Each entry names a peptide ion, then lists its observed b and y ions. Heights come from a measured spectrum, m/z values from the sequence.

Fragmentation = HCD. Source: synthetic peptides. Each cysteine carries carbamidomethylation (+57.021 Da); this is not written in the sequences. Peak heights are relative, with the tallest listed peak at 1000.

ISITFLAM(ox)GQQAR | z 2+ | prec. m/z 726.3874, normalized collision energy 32
-----
175.119 | 110 [y1]
201.123 | 310 [b2]
246.156 | 110 [y2]
314.207 | 60 [b3]
353.669 | 10 [y6++]
374.215 | 140 [y3]
389.187 | 50 [y7++]
415.255 | 130 [b4]
445.729 | 90 [y8++]
502.273 | 60 [y4]
519.263 | 60 [y9++]
559.295 | 450 [y5]
562.324 | 50 [b5]
569.787 | 20 [y10++]
675.408 | 10 [b6]
706.330 | 410 [y6]
777.367 | 1000 [y7]
890.451 | 720 [y8]
1037.520 | 490 [y9]
1138.567 | 530 [y10]
1251.651 | 80 [y11]
1338.683 | 70 [y12]
-----

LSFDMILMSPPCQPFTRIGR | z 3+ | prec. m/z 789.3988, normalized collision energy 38
-----
175.119 | 290 [y1]
201.123 | 260 [b2]
232.140 | 30 [y2]
345.224 | 80 [y3]
463.219 | 120 [b4]
594.259 | 80 [b5]
616.322 | 280 [y10++]
664.848 | 1000 [y11++]
707.343 | 20 [b6]
708.364 | 550 [y12++]
773.885 | 420 [y13++]
830.427 | 780 [y14++]
846.494 | 80 [y7]
886.969 | 290 [y15++]
952.489 | 160 [y16++]
1010.002 | 90 [y17++]
1083.536 | 30 [y18++]
1127.052 | 80 [y19++]
1231.636 | 60 [y10]
-----

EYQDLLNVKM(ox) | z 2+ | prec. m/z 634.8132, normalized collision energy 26
-----
166.053 | 360 [y1]
293.113 | 170 [b2]
294.148 | 840 [y2]
393.217 | 320 [y3]
421.172 | 100 [b3]
488.760 | 300 [y8++]
507.260 | 990 [y4]
536.199 | 110 [b4]
570.292 | 110 [y9++]
620.344 | 1000 [y5]
649.283 | 140 [b5]
733.428 | 330 [y6]
762.367 | 100 [b6]
848.455 | 860 [y7]
876.410 | 60 [b7]
975.478 | 140 [b8]
976.513 | 430 [y8]
1103.573 | 20 [b9]
-----

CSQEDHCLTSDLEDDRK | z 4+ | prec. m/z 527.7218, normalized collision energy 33
-----
147.113 | 150 [y1]
152.111 | 120 [y2++]
209.624 | 90 [y3++]
248.070 | 220 [b2]
267.138 | 80 [y4++]
303.214 | 270 [y2]
331.659 | 90 [y5++]
376.129 | 40 [b3]
379.132 | 40 [b6++]
388.201 | 360 [y6++]
418.241 | 480 [y3]
445.714 | 90 [y7++]
459.147 | 110 [b7++]
489.230 | 160 [y8++]
496.896 | 40 [y12+++]
515.690 | 80 [b8++]
533.268 | 820 [y4]
539.754 | 160 [y9++]
566.213 | 40 [b9++]
578.253 | 30 [y14+++]
596.296 | 80 [y10++]
649.950 | 70 [y16+++]
662.310 | 1000 [y5]
667.243 | 140 [b11++]
676.312 | 80 [y11++]
757.257 | 50 [b6]
775.394 | 250 [y6]
866.876 | 30 [y14++]
890.421 | 160 [y7]
917.288 | 40 [b7]
977.453 | 220 [y8]
1078.501 | 120 [y9]
-----

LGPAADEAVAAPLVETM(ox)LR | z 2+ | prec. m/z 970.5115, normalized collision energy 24
-----
175.119 | 54 [y1]
268.166 | 27 [b3]
339.203 | 54 [b4]
410.240 | 108 [b5]
525.267 | 108 [b6]
536.286 | 54 [y4]
654.309 | 162 [b7]
665.329 | 135 [y5]
725.346 | 270 [b8]
764.397 | 54 [y6]
824.415 | 432 [b9]
885.459 | 162 [y17++]
895.452 | 270 [b10]
966.489 | 432 [b11]
974.534 | 1000 [y8]
1045.571 | 541 [y9]
1116.608 | 838 [y10]
1215.677 | 351 [y11]
1275.694 | 27 [b14]
1286.714 | 189 [y12]
1415.756 | 81 [y13]
1530.783 | 162 [y14]
1601.820 | 54 [y15]
-----

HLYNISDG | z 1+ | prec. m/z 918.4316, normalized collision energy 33
-----
251.150 | 1000 [b2]
414.214 | 260 [b3]
528.257 | 390 [b4]
641.341 | 250 [b5]
728.373 | 30 [b6]
843.400 | 60 [b7]
-----

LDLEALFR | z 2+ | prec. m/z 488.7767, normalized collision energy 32
-----
175.119 | 170 [y1]
229.118 | 500 [b2]
322.187 | 140 [y2]
342.202 | 80 [b3]
374.721 | 20 [y6++]
435.271 | 210 [y3]
471.245 | 20 [b4]
506.309 | 1000 [y4]
542.282 | 20 [b5]
635.351 | 820 [y5]
748.435 | 950 [y6]
863.462 | 700 [y7]
-----

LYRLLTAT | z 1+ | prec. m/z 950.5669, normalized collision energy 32
-----
277.155 | 351 [b2]
433.256 | 1000 [b3]
546.340 | 228 [b4]
659.424 | 263 [b5]
674.420 | 193 [y6]
760.472 | 228 [b6]
831.509 | 965 [b7]
-----

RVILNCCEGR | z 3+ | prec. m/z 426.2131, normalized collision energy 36
-----
175.119 | 480 [y1]
181.095 | 40 [y3++]
232.140 | 590 [y2]
256.177 | 200 [b2]
361.183 | 540 [y3]
369.261 | 1000 [b3]
482.345 | 550 [b4]
521.214 | 360 [y4]
596.388 | 310 [b5]
681.244 | 210 [y5]
795.287 | 40 [y6]
-----